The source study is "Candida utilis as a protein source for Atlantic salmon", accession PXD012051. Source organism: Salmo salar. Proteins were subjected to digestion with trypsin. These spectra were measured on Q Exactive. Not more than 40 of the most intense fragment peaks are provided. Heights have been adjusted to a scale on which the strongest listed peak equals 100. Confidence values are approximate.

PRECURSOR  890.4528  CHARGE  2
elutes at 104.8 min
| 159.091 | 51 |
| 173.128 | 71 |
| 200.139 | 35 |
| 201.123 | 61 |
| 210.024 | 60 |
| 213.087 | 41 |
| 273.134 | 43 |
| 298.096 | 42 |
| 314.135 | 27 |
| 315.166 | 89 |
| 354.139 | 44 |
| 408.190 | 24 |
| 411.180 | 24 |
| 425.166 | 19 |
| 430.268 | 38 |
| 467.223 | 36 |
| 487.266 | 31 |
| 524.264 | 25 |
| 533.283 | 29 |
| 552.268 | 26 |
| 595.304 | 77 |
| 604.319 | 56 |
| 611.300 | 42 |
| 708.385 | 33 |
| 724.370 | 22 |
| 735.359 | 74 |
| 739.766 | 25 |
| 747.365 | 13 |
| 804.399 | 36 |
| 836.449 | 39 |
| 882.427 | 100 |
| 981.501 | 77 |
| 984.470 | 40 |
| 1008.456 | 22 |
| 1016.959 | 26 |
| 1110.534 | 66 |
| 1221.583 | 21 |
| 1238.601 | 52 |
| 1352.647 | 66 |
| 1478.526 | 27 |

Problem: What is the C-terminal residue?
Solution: F (phenylalanine).

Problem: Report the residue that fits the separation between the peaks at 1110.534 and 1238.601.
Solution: Delta = 128.067; match: glutamine (Q) (residue mass 128.059).

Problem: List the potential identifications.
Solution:
#1 SINLNQEVFMANRPF (0.90)

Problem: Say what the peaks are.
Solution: 173.128 [a2], 201.123 [b2], 315.166 [b3], 533.283 [y4], 604.319 [y5], 735.359 [y6], 882.427 [y7], 981.501 [y8], 1110.534 [y9], 1221.583 [y10-NH3], 1238.601 [y10], 1352.647 [y11]

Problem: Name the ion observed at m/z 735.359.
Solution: It is y6 at m/z 735.359: the last 6 residues (MANRPF), charge 1+.

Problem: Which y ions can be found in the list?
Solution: y4, y5, y6, y7, y8, y9, y10 and y11.